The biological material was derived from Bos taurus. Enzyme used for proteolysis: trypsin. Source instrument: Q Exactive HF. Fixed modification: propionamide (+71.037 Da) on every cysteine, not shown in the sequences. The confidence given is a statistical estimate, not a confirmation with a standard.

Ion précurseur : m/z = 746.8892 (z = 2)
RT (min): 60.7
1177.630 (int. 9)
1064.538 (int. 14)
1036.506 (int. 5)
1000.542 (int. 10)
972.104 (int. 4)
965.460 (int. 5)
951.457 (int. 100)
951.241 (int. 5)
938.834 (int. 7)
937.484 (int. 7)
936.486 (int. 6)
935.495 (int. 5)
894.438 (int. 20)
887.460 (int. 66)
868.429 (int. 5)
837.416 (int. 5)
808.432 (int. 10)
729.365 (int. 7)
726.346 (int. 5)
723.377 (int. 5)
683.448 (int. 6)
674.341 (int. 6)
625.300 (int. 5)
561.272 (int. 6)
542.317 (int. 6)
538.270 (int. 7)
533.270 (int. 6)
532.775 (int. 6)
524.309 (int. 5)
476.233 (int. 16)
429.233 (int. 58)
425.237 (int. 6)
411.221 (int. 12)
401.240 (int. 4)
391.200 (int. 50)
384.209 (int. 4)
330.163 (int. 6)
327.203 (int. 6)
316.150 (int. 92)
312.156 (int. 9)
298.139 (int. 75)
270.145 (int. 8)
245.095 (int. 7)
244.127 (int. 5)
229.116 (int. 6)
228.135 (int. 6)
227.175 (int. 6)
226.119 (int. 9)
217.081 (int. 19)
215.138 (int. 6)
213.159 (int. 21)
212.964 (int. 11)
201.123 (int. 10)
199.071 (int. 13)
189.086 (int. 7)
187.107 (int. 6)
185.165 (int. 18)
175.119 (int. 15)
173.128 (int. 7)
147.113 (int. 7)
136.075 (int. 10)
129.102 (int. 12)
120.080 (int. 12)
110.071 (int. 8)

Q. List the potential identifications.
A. DTVLLPQTSFPM[+15.9949]K - confident

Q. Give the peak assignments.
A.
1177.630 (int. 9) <y10>
1064.538 (int. 14) <y9>
1036.506 (int. 5) <none>
1000.542 (int. 10) <y9-CH4SO>
972.104 (int. 4) <none>
965.460 (int. 5) <none>
951.457 (int. 100) <y8>
951.241 (int. 5) <none>
938.834 (int. 7) <none>
937.484 (int. 7) <none>
936.486 (int. 6) <none>
935.495 (int. 5) <none>
894.438 (int. 20) <none>
887.460 (int. 66) <y8-CH4SO>
868.429 (int. 5) <none>
837.416 (int. 5) <none>
808.432 (int. 10) <none>
729.365 (int. 7) <none>
726.346 (int. 5) <y6>
723.377 (int. 5) <none>
683.448 (int. 6) <none>
674.341 (int. 6) <none>
625.300 (int. 5) <y5>
561.272 (int. 6) <none>
542.317 (int. 6) <b5>
538.270 (int. 7) <y4>
533.270 (int. 6) <none>
532.775 (int. 6) <y9++>
524.309 (int. 5) <b5-H2O>
476.233 (int. 16) <y8++>
429.233 (int. 58) <b4>
425.237 (int. 6) <none>
411.221 (int. 12) <b4-H2O>
401.240 (int. 4) <a4>
391.200 (int. 50) <y3>
384.209 (int. 4) <none>
330.163 (int. 6) <none>
327.203 (int. 6) <y3-CH4SO>
316.150 (int. 92) <b3>
312.156 (int. 9) <none>
298.139 (int. 75) <b3-H2O>
270.145 (int. 8) <none>
245.095 (int. 7) <internal-PM[+15.9949]>
244.127 (int. 5) <none>
229.116 (int. 6) <none>
228.135 (int. 6) <none>
227.175 (int. 6) <internal-LL>
226.119 (int. 9) <internal-PQ>
217.081 (int. 19) <b2>
215.138 (int. 6) <none>
213.159 (int. 21) <internal-VL>
212.964 (int. 11) <none>
201.123 (int. 10) <internal-TV>
199.071 (int. 13) <b2-H2O>
189.086 (int. 7) <a2>
187.107 (int. 6) <none>
185.165 (int. 18) <internal-VL-CO>
175.119 (int. 15) <none>
173.128 (int. 7) <internal-TV-CO>
147.113 (int. 7) <y1>
136.075 (int. 10) <none>
129.102 (int. 12) <y1-H2O>
120.080 (int. 12) <F immonium>
110.071 (int. 8) <none>

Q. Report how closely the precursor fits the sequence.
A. The theoretical m/z is 746.8894, which gives an error of -0.3 ppm.

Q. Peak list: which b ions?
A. b2, b3, b4 and b5.

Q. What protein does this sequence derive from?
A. Isoleucine--tRNA ligase, mitochondrial (IARS2, G3MWG4), residues 62 to 74.

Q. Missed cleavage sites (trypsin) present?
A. No, none.